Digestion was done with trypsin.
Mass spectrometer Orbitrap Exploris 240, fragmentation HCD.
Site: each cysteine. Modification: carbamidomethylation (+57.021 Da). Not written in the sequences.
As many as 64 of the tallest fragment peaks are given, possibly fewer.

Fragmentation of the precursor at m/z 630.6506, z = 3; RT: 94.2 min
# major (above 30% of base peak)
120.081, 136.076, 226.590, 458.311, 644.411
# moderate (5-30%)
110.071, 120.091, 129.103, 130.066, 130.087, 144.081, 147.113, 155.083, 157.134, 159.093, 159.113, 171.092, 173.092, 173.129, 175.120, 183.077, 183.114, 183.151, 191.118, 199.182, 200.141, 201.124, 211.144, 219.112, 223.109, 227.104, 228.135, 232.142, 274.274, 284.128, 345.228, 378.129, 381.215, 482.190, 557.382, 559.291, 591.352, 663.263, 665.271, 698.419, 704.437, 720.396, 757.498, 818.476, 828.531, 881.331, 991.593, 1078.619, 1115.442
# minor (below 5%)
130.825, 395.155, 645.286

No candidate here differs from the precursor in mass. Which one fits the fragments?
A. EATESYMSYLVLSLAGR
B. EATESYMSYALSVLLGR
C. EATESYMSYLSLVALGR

The answer is B.

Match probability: 0.99
Matched peaks: 175.120 y1, 232.142 y2, 345.228 y3, 458.311 y4, 557.382 y5, 644.411 y6, 757.498 y7, 828.531 y8, 991.593 y9, 1078.619 y10, 183.077 b2-H2O, 284.128 b3-H2O, 663.263 b6-H2O, 881.331 b8-H2O, 1115.442 b10-H2O, 173.092 a2, 173.129 internal LS-CO, 183.114 internal LS-H2O, 201.124 internal LS, 136.076 immonium Y
Apparently also in the isolation window: FAFDDYSLLNLPISFK (3+, m/z 630.67): 147.113 y1, 219.112 b2, 381.215 y3, 591.352 y5, 704.437 y6, 818.476 y7